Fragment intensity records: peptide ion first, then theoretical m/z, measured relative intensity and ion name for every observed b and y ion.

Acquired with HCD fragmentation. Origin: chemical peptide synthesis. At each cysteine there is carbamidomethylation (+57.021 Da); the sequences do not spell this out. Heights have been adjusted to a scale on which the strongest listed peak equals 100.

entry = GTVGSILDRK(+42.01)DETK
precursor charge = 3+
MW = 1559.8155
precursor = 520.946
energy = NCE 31
| peak_mz | Abundance | label |
| ----- | ----- | ----- |
| 147.113 | 3 | y1 |
| 159.076 | 7 | b2 |
| 248.160 | 8 | y2 |
| 258.145 | 1 | b3 |
| 377.203 | 2 | y3 |
| 409.722 | 1 | y6(2+) |
| 467.235 | 1 | y7(2+) |
| 515.282 | 2 | b6 |
| 523.777 | 7 | y8(2+) |
| 580.320 | 5 | y9(2+) |
| 623.836 | 16 | y10(2+) |
| 652.346 | 100 | y11(2+) |
| 701.880 | 48 | y12(2+) |
| 818.437 | 2 | y6 |
| 933.464 | 2 | y7 |
| 1046.548 | 3 | y8 |
END

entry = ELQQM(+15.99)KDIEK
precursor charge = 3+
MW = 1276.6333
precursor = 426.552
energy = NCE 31
| peak_mz | Abundance | label |
| ----- | ----- | ----- |
| 147.113 | 100 | y1 |
| 243.134 | 10 | b2 |
| 276.155 | 38 | y2 |
| 316.684 | 12 | y5(2+) |
| 389.239 | 56 | y3 |
| 390.202 | 35 | y6(2+) |
| 454.231 | 12 | y7(2+) |
| 504.266 | 58 | y4 |
| 518.261 | 13 | y8(2+) |
| 574.803 | 6 | y9(2+) |
| 632.361 | 27 | y5 |
| 779.397 | 10 | y6 |
| 889.408 | 4 | b7 |
| 907.455 | 2 | y7 |
END

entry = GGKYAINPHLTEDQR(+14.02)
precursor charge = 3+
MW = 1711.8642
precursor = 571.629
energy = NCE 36
| peak_mz | Abundance | label |
| ----- | ----- | ----- |
| 115.050 | 1 | b2 |
| 136.074 | 23 | immonium Y |
| 189.135 | 9 | y1 |
| 243.145 | 9 | b3 |
| 317.193 | 100 | y2 |
| 388.201 | 11 | y6(2+) |
| 406.208 | 18 | b4 |
| 432.220 | 7 | y3 |
| 456.730 | 28 | y7(2+) |
| 469.746 | 3 | b9(2+) |
| 477.246 | 10 | b5 |
| 505.257 | 29 | y8(2+) |
| 561.263 | 6 | y4 |
| 562.278 | 6 | y9(2+) |
| 590.330 | 7 | b6 |
| 618.820 | 5 | y10(2+) |
| 654.339 | 10 | y11(2+) |
| 662.310 | 49 | y5 |
| 704.373 | 9 | b7 |
| 735.870 | 11 | y12(2+) |
| 775.394 | 56 | y6 |
| 801.425 | 4 | b8 |
| 912.453 | 16 | y7 |
| 1009.506 | 32 | y8 |
| 1123.549 | 6 | y9 |
END

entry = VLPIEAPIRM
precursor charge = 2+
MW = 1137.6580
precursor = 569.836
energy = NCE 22
| peak_mz | Abundance | label |
| ----- | ----- | ----- |
| 213.160 | 5 | b2 |
| 463.760 | 100 | y8(2+) |
| 516.296 | 2 | y4 |
| 520.302 | 2 | y9(2+) |
| 587.333 | 2 | y5 |
| 716.376 | 3 | y6 |
| 926.513 | 6 | y8 |
END

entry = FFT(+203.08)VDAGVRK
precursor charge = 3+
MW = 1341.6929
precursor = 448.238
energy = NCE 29
| peak_mz | Abundance | label |
| ----- | ----- | ----- |
| 147.113 | 4 | y1 |
| 265.674 | 8 | y5(2+) |
| 295.144 | 71 | b2 |
| 303.214 | 5 | y2 |
| 323.188 | 3 | y6(2+) |
| 372.722 | 8 | y7(2+) |
| 459.304 | 24 | y4 |
| 530.341 | 65 | y5 |
| 645.368 | 100 | y6 |
| 744.436 | 57 | y7 |
END

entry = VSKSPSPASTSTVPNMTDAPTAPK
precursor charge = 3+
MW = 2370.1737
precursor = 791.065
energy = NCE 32
| peak_mz | Abundance | label |
| ----- | ----- | ----- |
| 147.113 | 1 | y1 |
| 187.108 | 5 | b2 |
| 244.166 | 21 | y2 |
| 315.203 | 8 | y3 |
| 377.708 | 2 | b8(2+) |
| 402.235 | 5 | b4 |
| 416.250 | 2 | y4 |
| 421.224 | 2 | b9(2+) |
| 466.231 | 2 | y9(2+) |
| 471.748 | 3 | b10(2+) |
| 513.303 | 31 | y5 |
| 523.253 | 1 | y10(2+) |
| 565.788 | 2 | b12(2+) |
| 571.779 | 45 | y11(2+) |
| 584.340 | 26 | y6 |
| 586.320 | 8 | b6 |
| 615.322 | 2 | b13(2+) |
| 621.313 | 3 | y12(2+) |
| 699.367 | 13 | y7 |
| 754.409 | 6 | b8 |
| 800.415 | 24 | y8 |
| 841.441 | 5 | b9 |
| 894.428 | 1 | b18(2+) |
| 931.455 | 17 | y9 |
| 942.489 | 4 | b10 |
| 1029.521 | 2 | b11 |
| 1045.498 | 16 | y10 |
| 1130.569 | 9 | b12 |
| 1142.551 | 100 | y11 |
| 1229.637 | 13 | b13 |
| 1241.620 | 4 | y12 |
| 1342.667 | 2 | y13 |
END

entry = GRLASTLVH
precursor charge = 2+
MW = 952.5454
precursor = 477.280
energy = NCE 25
| peak_mz | Abundance | label |
| ----- | ----- | ----- |
| 156.077 | 88 | y1 |
| 214.130 | 2 | b2 |
| 255.145 | 13 | y2 |
| 350.211 | 1 | b7(2+) |
| 586.331 | 6 | b6 |
| 699.415 | 31 | b7 |
| 740.430 | 2 | y7 |
| 798.483 | 100 | b8 |
END

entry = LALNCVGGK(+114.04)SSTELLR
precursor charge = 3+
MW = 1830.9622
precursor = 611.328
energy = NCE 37
| peak_mz | Abundance | label |
| ----- | ----- | ----- |
| 175.119 | 18 | y1 |
| 185.128 | 35 | b2 |
| 288.203 | 8 | y2 |
| 298.213 | 3 | b3 |
| 316.192 | 5 | y5(2+) |
| 401.287 | 12 | y3 |
| 412.255 | 3 | b4 |
| 524.293 | 6 | y8(2+) |
| 530.330 | 11 | y4 |
| 572.286 | 2 | b5 |
| 581.315 | 5 | y10(2+) |
| 630.849 | 3 | y11(2+) |
| 631.377 | 21 | y5 |
| 710.864 | 6 | y12(2+) |
| 718.409 | 32 | y6 |
| 767.886 | 3 | y13(2+) |
| 805.441 | 82 | y7 |
| 1047.579 | 18 | y8 |
| 1104.601 | 26 | y9 |
| 1161.622 | 100 | y10 |
| 1260.691 | 23 | y11 |
| 1420.721 | 6 | y12 |
END

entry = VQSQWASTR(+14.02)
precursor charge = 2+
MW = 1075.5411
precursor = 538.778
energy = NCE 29
| peak_mz | Abundance | label |
| ----- | ----- | ----- |
| 189.135 | 2 | y1 |
| 228.134 | 29 | b2 |
| 290.182 | 2 | y2 |
| 315.166 | 4 | b3 |
| 377.214 | 8 | y3 |
| 425.214 | 2 | y7(2+) |
| 448.251 | 19 | y4 |
| 489.244 | 3 | y8(2+) |
| 629.304 | 1 | b5 |
| 634.331 | 28 | y5 |
| 762.389 | 13 | y6 |
| 849.421 | 100 | y7 |
| 977.480 | 3 | y8 |
END

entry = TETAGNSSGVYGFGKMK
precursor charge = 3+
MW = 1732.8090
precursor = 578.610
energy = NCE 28
| peak_mz | Abundance | label |
| ----- | ----- | ----- |
| 147.113 | 12 | y1 |
| 231.098 | 46 | b2 |
| 278.153 | 4 | y2 |
| 332.145 | 8 | b3 |
| 334.183 | 5 | y6(2+) |
| 415.715 | 9 | y7(2+) |
| 463.270 | 6 | y4 |
| 537.276 | 6 | y10(2+) |
| 580.792 | 5 | y11(2+) |
| 610.338 | 7 | y5 |
| 637.814 | 5 | y12(2+) |
| 666.324 | 40 | y13(2+) |
| 667.360 | 30 | y6 |
| 701.843 | 28 | y14(2+) |
| 752.367 | 100 | y15(2+) |
| 816.888 | 4 | y16(2+) |
| 830.423 | 33 | y7 |
| 986.513 | 10 | y9 |
| 1073.545 | 9 | y10 |
| 1160.577 | 5 | y11 |
| 1331.641 | 2 | y13 |
END

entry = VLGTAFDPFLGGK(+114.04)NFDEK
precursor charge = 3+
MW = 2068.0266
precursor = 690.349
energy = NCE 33
| peak_mz | Abundance | label |
| ----- | ----- | ----- |
| 147.113 | 11 | y1 |
| 213.160 | 36 | b2 |
| 270.181 | 9 | b3 |
| 276.155 | 16 | y2 |
| 371.229 | 2 | b4 |
| 391.182 | 9 | y3 |
| 447.719 | 3 | y6(2+) |
| 476.230 | 4 | y7(2+) |
| 504.741 | 4 | y8(2+) |
| 538.251 | 6 | y4 |
| 561.283 | 9 | y9(2+) |
| 634.817 | 3 | y10(2+) |
| 652.294 | 16 | y5 |
| 683.344 | 72 | y11(2+) |
| 704.361 | 4 | b7 |
| 740.857 | 10 | y12(2+) |
| 814.391 | 5 | y13(2+) |
| 849.910 | 4 | y14(2+) |
| 894.432 | 8 | y6 |
| 928.944 | 8 | y16(2+) |
| 948.483 | 3 | b9 |
| 951.453 | 24 | y7 |
| 1008.474 | 100 | y8 |
| 1121.559 | 42 | y9 |
| 1268.627 | 14 | y10 |
| 1365.680 | 65 | y11 |
| 1480.707 | 13 | y12 |
| 1627.775 | 3 | y13 |
END

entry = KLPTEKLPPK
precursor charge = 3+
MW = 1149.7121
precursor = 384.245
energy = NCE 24
| peak_mz | Abundance | label |
| ----- | ----- | ----- |
| 147.113 | 18 | y1 |
| 171.113 | 5 | y3(2+) |
| 227.655 | 7 | y4(2+) |
| 242.186 | 11 | b2 |
| 244.166 | 15 | y2 |
| 291.702 | 7 | y5(2+) |
| 341.218 | 79 | y3 |
| 405.758 | 20 | b7(2+) |
| 406.747 | 3 | y7(2+) |
| 440.287 | 6 | b4 |
| 454.302 | 31 | y4 |
| 455.274 | 100 | y8(2+) |
| 502.811 | 15 | b9(2+) |
| 511.816 | 40 | y9(2+) |
| 569.329 | 20 | b5 |
| 582.397 | 6 | y5 |
| 697.424 | 11 | b6 |
| 711.440 | 5 | y6 |
| 810.508 | 3 | b7 |
| 812.488 | 7 | y7 |
| 909.540 | 2 | y8 |
END

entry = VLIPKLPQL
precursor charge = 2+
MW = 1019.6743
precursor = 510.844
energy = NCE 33
| peak_mz | Abundance | label |
| ----- | ----- | ----- |
| 132.102 | 4 | y1 |
| 213.160 | 100 | b2 |
| 260.160 | 5 | y2 |
| 326.244 | 4 | b3 |
| 348.226 | 10 | y6(2+) |
| 357.213 | 92 | y3 |
| 404.768 | 1 | y7(2+) |
| 470.297 | 16 | y4 |
| 598.392 | 4 | y5 |
| 664.476 | 3 | b6 |
| 695.445 | 84 | y6 |
| 808.529 | 20 | y7 |
| 889.587 | 1 | b8 |
| 921.613 | 1 | y8 |
END